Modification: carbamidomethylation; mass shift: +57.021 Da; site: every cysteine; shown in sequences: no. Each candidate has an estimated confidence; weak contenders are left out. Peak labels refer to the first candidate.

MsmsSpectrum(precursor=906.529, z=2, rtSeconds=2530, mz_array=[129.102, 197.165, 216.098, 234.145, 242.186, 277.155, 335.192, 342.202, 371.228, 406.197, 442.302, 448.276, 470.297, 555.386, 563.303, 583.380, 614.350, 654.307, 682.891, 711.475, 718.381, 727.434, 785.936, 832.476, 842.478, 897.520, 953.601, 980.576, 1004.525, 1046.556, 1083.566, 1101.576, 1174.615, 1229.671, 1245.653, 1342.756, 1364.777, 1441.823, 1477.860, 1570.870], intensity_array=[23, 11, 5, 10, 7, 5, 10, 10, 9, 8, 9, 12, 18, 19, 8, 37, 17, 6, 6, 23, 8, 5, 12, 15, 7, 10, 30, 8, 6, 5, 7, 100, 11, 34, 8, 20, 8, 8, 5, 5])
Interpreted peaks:
234.145 → y2 +SK
335.192 → y3 +T
448.276 → y4 +L
563.303 → y5 +D
832.476 → y8 +LGV
1004.525 → y10 +GD
1101.576 → y11 +P
1229.671 → y12 +K
1342.756 → y13 +I
1441.823 → y14 +V
1570.870 → y15 +E
785.936 → y15++
842.478 → y16++ +I
242.186 → b2 +KI
371.228 → b3 +E
470.297 → b4 +V
583.380 → b5 +I
711.475 → b6 +K
980.576 → b9 +PGD
1364.777 → b13
682.891 → b13++
1477.860 → b14 +L
129.102 → y1-H2O
1083.566 → y11-H2O
442.302 → a4
555.386 → a5
897.520 → precursor-H2O++
342.202 → internal IEV
Assignment: KIEVIKPGDLGVDLTSK
Assignment confidence: firm
Modifications: none
Chemical formula: C81H142N20O26
Matched intensity: 79%
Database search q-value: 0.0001
Protein match: Electron transfer flavoprotein subunit beta (ETFB, P38117)
Species: Homo sapiens
Measured neutral mass: 1811.043 Da

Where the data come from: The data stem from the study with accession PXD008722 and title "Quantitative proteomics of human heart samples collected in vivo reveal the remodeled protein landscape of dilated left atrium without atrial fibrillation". The biological source of the sample is Homo sapiens. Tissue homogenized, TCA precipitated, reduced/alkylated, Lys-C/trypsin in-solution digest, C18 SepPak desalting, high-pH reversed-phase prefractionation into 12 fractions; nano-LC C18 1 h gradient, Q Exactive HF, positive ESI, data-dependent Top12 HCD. Recorded for this sample: material: right atrium biopsy; clinical group: mitral valve regurgitation; fraction: 2. Digestion: trypsin. Fragmented using HCD.